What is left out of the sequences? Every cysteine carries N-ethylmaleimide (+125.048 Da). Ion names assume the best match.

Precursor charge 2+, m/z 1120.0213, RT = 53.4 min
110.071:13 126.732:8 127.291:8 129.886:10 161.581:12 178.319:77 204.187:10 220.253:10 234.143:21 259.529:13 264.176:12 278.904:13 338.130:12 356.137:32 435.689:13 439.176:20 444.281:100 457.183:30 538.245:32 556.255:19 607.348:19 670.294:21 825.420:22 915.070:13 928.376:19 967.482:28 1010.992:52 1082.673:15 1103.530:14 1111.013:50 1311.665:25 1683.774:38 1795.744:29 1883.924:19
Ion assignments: y2+ (234.14); y4+ (444.28); y5+ (607.35); y7+ (825.42); y9+ (967.48); y13+ (1311.67); y16+ (1683.77); y18+ (1883.92); y19++ (1010.99); b3+ (356.14); b4+ (457.18); b5+ (556.26); b6+ (670.29); b8+ (928.38); b17+ (1795.74); b3-H2O+ (338.13); b4-H2O+ (439.18); b5-H2O+ (538.25); precursor-H2O++ (1111.01); immonium H (110.07)
Proposed peptide: SMHTVNEEGSTVAASMYPLSK
How sure: very high
Molecular formula: C94H151N25O34S2
Precursor error: -0.7 ppm
Intensity explained: 72%
Cleavages seen: 11 of 20
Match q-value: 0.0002
Stretches of unproven order: S1-M2, G9-V12, S15-M16, P18-L19, S20-K21

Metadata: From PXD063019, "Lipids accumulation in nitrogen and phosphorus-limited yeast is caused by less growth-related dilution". Species in the dataset: Yarrowia lipolytica and Rhodotorula toruloides. Sample conditions: strain: IFO0880; material: cells; method: label-free data-dependent acquisition, Orbitrap Fusion Lumos. Digestion of the proteins employed trypsin. Precursor fragmentation: HCD.